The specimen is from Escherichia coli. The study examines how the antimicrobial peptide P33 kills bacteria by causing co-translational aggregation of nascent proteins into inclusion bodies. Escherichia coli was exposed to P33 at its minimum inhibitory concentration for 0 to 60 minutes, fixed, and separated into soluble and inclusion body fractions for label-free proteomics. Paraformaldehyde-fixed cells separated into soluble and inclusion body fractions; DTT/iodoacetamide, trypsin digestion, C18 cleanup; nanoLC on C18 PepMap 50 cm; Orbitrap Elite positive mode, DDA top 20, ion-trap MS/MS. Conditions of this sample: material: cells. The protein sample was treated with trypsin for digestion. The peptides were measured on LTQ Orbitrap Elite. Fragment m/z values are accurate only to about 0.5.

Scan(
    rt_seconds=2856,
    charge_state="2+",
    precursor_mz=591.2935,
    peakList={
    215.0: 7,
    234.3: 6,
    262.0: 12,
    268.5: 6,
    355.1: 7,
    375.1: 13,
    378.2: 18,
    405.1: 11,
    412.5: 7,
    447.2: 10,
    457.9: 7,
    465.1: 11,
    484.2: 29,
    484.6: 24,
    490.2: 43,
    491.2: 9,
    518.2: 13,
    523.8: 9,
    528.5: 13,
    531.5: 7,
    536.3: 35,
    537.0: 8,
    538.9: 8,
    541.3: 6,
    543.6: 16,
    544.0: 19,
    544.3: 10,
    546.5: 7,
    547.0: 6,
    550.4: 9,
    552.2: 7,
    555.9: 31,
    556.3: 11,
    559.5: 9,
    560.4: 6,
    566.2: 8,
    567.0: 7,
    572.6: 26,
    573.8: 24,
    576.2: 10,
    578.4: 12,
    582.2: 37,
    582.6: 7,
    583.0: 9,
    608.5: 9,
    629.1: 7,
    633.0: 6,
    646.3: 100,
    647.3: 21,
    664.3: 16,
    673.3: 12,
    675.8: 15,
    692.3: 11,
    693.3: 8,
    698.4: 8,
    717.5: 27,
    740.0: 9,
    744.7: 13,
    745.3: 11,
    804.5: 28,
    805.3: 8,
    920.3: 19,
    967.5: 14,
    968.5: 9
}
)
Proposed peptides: {"VDYSAGVDISR": "near certain, 99%"}
Modified residues: none | Molecular formula: C50H80N14O19 | Mass error: +0.0 ppm | Measured neutral mass: 1180.572 Da | Residues whose order the peaks leave open: V1-D2, G6-V7, S10-R11
Peaks accounted for: b2 at 215.0; y2 at 262.0; y3 at 375.1; b3 at 378.2; b4-H2O at 447.2; b4 at 465.1; y4 at 490.2; y4 M+1 at 491.2; b5-H2O at 518.2; b5 at 536.3; p-H2O^2+ at 582.2; y6 at 646.3; y6 M+1 at 647.3; b7 at 692.3; y7 at 717.5; y8 at 804.5; y8 M+1 at 805.3; b9 at 920.3; y9 at 967.5; y9 M+1 at 968.5